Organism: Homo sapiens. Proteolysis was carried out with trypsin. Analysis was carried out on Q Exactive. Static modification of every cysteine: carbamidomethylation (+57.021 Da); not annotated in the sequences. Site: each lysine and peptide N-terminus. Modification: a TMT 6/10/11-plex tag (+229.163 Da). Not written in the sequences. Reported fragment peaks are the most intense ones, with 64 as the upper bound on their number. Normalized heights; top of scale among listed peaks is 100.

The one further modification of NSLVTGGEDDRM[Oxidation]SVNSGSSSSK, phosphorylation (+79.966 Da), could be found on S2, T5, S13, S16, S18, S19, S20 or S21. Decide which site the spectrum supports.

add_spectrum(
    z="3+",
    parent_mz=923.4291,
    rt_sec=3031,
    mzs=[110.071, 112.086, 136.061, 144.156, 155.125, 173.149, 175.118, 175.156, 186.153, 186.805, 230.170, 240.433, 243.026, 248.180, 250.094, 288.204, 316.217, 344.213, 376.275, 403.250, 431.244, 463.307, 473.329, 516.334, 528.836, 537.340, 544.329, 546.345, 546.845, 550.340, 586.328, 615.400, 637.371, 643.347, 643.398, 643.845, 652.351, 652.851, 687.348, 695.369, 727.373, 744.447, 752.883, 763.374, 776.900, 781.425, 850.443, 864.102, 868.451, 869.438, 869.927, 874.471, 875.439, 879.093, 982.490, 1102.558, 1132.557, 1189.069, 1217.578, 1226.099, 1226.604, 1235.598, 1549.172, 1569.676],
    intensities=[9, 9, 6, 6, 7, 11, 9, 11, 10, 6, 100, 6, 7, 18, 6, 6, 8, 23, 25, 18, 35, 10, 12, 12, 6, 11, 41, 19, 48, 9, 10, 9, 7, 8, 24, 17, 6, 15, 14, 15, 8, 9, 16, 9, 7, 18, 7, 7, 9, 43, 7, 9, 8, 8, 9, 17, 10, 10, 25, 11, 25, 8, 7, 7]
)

Answer: S13 (NSLVTGGEDDRM[Oxidation]S[Phospho]VNSGSSSSK). y7 at 868.451 and y8 at 982.490 can be matched with the modification on S13, but not with it on S16. ion(s): y6 at 781.425, y7 at 868.451 and y8 at 982.490 | fits: S13 | does not fit: S18. The assignment to S13 agrees with y6 at 781.425, y7 at 868.451 and y8 at 982.490, while the assignment to S19 does not.

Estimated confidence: 85%
Other possibilities: NSLVTGGEDDRM[Oxidation]SVNS[Phospho]GSSSSK (15%)
Peak identities (best match): y1 = 376.275, y2 = 463.307, y3 = 550.340, y4 = 637.371, y6 = 781.425, y7 = 868.451, y8 = 982.490, b1 = 344.213, b2 = 431.244, b3 = 544.329, b4 = 643.398, b5 = 744.447, b9 = 1102.558, b10 = 1217.578, b11++ = 687.348, y7-H2O = 850.443, y12-H3PO4++ = 727.373, a1 = 316.217, a2 = 403.250, a3 = 516.334, a4 = 615.400, imm R-NH3 = 112.086, cleaved tag = 230.170